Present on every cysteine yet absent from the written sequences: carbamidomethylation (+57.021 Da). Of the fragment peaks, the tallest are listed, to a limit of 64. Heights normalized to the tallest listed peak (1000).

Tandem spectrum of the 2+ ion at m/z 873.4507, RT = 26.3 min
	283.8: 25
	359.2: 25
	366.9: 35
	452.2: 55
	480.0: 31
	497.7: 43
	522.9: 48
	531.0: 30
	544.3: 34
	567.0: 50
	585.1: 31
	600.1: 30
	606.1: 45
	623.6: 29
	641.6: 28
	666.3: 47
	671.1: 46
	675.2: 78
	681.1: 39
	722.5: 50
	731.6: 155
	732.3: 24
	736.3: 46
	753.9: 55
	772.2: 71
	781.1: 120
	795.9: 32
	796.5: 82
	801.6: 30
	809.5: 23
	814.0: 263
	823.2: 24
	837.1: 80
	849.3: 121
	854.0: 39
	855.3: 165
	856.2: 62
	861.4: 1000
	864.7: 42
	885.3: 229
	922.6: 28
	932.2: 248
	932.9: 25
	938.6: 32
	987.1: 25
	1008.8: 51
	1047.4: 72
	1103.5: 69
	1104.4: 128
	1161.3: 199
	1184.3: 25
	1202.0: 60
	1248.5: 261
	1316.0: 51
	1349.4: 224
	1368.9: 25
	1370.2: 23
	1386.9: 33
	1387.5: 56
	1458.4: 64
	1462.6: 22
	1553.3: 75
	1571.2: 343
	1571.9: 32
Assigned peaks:
| m/z | ion |
|---|---|
| 861.4 | y8 |
| 814.0 | b9 |
| 1248.5 | y13 |
| 932.2 | y9 |
| 885.3 | b10 |
| 1349.4 | y14 |
| 1161.3 | y12 |
| 731.6 | y15++ |
| 1104.4 | y11 |
| 781.1 | y16++ |
| 796.5 | b9-H2O |
| 675.2 | y14++ |
| 1047.4 | y10 |
| 1458.4 | b16 |
| 1387.5 | b15 |
| 681.1 | b8-H2O |
| 544.3 | y5 |
| 585.1 | b6 |
| 1184.3 | b13-H2O |
| 359.2 | y3 |
| 1462.6 | y15 |
First choice: IAVLTSGGDAPGM(diox)NAAIR
Match probability: 80%
Could also be: something else 20%
Precursor neutral mass: 1744.887 Da

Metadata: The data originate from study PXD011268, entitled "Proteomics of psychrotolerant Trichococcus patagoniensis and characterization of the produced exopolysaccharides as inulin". Origin (species): Trichococcus patagoniensis. Experimental condition: strain: DSM 18806T; material: cells; treatment: growth at 30 °C; extract: French press lysate, in-gel tryptic digest; fraction: gel slice c. Proteins were cut into peptides with trypsin. Precursors were fragmented using CID; instrument: LTQ Orbitrap. The fragment scans are low resolution (about ±0.5 m/z).